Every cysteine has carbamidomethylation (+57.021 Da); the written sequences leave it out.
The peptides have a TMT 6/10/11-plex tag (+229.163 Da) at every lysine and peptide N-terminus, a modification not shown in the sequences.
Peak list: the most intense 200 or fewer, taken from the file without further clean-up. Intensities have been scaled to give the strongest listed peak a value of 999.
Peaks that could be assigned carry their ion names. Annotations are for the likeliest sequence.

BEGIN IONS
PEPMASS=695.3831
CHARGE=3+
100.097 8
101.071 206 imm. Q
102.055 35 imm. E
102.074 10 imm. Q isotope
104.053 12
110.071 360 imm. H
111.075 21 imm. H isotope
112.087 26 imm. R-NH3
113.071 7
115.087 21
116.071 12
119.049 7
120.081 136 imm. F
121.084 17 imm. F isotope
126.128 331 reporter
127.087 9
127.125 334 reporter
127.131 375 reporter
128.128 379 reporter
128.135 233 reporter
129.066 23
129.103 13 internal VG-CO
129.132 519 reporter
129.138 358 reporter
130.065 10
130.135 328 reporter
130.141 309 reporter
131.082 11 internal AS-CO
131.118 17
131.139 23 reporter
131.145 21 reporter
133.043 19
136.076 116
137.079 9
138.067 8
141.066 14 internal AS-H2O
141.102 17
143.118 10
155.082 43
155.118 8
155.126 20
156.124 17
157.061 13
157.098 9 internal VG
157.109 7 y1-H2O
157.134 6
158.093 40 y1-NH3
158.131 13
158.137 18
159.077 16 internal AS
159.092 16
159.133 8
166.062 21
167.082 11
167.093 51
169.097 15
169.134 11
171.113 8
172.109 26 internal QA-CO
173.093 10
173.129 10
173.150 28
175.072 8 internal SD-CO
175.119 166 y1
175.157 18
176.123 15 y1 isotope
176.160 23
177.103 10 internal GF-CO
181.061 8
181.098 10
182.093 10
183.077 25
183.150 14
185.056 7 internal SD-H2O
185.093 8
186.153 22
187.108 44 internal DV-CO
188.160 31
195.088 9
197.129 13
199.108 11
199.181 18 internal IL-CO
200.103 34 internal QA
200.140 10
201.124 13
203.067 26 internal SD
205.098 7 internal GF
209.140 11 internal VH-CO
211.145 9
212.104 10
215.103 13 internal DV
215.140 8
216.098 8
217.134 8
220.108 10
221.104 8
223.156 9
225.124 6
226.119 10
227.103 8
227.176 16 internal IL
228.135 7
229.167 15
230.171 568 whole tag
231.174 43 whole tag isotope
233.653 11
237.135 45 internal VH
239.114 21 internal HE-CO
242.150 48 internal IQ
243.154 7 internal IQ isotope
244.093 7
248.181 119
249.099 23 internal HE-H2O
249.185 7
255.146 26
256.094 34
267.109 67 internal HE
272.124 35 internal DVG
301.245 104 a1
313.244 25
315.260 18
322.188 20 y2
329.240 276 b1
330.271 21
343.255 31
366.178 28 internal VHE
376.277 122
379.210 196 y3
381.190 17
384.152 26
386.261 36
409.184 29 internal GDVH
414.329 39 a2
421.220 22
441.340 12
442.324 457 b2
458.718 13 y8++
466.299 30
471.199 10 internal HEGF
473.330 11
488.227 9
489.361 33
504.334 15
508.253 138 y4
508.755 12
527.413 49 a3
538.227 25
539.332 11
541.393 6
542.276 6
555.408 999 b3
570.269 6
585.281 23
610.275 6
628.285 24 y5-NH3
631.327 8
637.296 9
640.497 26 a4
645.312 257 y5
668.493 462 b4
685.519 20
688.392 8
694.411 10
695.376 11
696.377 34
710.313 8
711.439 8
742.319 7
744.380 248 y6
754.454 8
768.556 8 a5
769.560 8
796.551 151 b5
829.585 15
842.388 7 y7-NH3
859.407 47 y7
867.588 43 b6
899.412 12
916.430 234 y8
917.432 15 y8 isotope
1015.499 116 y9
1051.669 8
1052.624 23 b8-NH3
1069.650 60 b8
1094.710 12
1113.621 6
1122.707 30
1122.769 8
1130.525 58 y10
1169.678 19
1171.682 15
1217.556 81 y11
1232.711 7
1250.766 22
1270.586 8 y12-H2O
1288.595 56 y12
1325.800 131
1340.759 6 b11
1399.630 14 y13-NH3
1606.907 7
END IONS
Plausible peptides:
  VILIQASDVGDVHEGFR | 99%
Formula: C90[13C]4H151N24[15N]O28; Matched intensity: 82%; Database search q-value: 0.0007; From protein: Gasdermin-A (GSDMA, Q96QA5); Location: 242-258; Precursor neutral mass: 2083.127 Da; Residues whose order the peaks leave open: none

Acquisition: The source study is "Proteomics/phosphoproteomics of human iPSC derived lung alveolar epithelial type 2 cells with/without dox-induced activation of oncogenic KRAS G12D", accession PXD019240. Biological source: Homo sapiens. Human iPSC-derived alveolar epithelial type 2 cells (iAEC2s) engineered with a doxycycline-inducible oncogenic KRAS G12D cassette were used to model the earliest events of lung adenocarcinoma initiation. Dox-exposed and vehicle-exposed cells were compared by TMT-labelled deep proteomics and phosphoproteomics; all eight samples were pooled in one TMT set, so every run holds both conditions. Recorded for this sample: strain: iPSC line with NKX2-1 GFP and SFTPC tdTomato reporters; material: iPSC-derived alveolar epithelial type 2 cells; genotype: doxycycline-inducible KRAS G12D in AAVS1; extract: whole proteome; tmt mix: doxycycline vs vehicle. The digesting enzyme was trypsin. The mass spectrometer was Q Exactive HF-X. Fragment peaks have been charge-reduced to 1+ wherever their charge could be determined.